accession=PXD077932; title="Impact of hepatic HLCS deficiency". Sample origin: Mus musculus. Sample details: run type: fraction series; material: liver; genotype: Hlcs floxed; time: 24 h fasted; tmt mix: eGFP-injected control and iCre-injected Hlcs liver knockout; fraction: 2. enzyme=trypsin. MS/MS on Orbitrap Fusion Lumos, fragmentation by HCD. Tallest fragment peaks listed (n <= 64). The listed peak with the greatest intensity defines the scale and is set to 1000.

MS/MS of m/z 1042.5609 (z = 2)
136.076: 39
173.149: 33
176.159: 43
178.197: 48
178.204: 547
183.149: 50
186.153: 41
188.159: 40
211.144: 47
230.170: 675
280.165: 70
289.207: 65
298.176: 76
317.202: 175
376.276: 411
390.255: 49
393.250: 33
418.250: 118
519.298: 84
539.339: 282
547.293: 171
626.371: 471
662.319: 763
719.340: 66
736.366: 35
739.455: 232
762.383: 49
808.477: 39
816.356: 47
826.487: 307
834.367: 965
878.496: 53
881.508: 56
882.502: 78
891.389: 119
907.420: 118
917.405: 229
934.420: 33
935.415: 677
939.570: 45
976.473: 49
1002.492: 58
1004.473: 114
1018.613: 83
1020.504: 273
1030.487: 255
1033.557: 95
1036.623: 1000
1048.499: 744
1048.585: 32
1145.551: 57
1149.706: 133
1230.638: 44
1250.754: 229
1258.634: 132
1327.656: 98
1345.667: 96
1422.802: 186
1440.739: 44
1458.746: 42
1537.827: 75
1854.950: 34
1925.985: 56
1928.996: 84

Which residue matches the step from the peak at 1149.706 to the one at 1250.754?
Taking the difference yields 101.048, in agreement with threonine (T), residue mass 101.048.

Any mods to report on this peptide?
Yes, it bears a TMT 6/10/11-plex tag on the N-terminus and a TMT 6/10/11-plex tag on K15.

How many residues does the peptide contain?
It has 15 residues.

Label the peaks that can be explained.
y_1 +K(tmt) (376.28), y_2 +Y (539.34), y_3 +S (626.37), y_4 +L (739.46), y_5 +S (826.49), y_6 +L (939.57), y_7 +P (1036.62), y_8 +L (1149.71), y_9 +T (1250.75), y_11 +GD (1422.80), y_12 +D (1537.83), b_1 +(tmt)-S (317.20), b_2 +T (418.25), b_3 +E (547.29), b_4 +D (662.32), b_5 +G (719.34), b_6 +D (834.37), b_7 +T (935.42), b_8 +L (1048.50), b_9 +P (1145.55), b_10 +L (1258.63), b_11 +S (1345.67), b_12 +L (1458.75), y_5-H2O (808.48), y_7-H2O (1018.61), b_6-H2O (816.36), b_7-H2O (917.41), b_8-H2O (1030.49), b_11-H2O (1327.66), b_12-H2O (1440.74), a_1 (289.21), a_2 (390.26), a_3 (519.30), a_7 (907.42), a_8 (1020.50), a_10 (1230.64), prec-H2O^2 (1033.56), int. LP-CO (183.15), int. LP (211.14), int. PLS-H2O (280.17), int. PLS (298.18), imm. Y (136.08), cleaved tag (230.17)

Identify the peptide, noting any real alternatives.
(tmt)-STEDGDTLPLSLSYK(tmt), probability 99%

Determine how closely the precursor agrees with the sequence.
With a calculated m/z of 1042.5618, the error comes to -0.9 ppm.

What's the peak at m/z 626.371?
m/z 626.371, ion y_3, the last 3 residues (SYK), charge 1+.

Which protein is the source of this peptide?
Diphosphomevalonate decarboxylase (Mvd, Q99JF5), residues 96 to 110.